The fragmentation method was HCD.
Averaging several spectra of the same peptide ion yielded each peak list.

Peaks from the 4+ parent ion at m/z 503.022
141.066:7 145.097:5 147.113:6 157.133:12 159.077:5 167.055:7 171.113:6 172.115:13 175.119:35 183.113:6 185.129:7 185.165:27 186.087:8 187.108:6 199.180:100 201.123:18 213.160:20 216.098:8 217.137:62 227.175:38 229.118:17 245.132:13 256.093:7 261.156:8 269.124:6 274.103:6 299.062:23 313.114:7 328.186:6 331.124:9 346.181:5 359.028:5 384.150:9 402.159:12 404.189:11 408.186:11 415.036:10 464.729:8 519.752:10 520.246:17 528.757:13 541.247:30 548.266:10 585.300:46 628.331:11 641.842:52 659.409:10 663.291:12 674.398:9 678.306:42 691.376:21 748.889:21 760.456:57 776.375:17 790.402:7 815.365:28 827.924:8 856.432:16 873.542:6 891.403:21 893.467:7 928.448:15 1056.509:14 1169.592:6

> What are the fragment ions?
141.066 (internal GT-H2O) | 157.133 (internal LA-CO) | 159.077 (internal GT) | 175.119 (y1) | 185.129 (internal LA) | 185.165 (internal VL-CO) | 186.087 (internal AGG) | 199.180 (a2) | 213.160 (internal VL) | 216.098 (internal GGT) | 227.175 (b2) | 256.093 (internal GTD-H2O) | 274.103 (internal GTD) | 328.186 (internal DVL) | 331.124 (internal GGTD) | 404.189 (y3) | 408.186 (y6^2) | 464.729 (y7^2) | 519.752 (y8-H2O^2) | 520.246 (y8-NH3^2) | 528.757 (y8^2) | 541.247 (y4) | 585.300 (y9^2) | 628.331 (b7) | 641.842 (y10^2) | 678.306 (y5) | 691.376 (y11^2) | 748.889 (y12^2) | 790.402 (y13-H2O^2) | 815.365 (y6) | 827.924 (y14^2) | 856.432 (y15^2) | 928.448 (y7) | 1056.509 (y8) | 1169.592 (y9)

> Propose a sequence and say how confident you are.
LLAGGTDVLIQLHHHNDR (near certain)

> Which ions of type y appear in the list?
y1, y3, y4, y5, y6, y7, y8, y9, y10, y11, y12, y14 and y15.

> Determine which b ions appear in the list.
b2 and b7.

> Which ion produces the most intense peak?
Ion: a2. m/z: 199.180. Corresponds to the first 2 residues (LL), charge 1+, minus CO.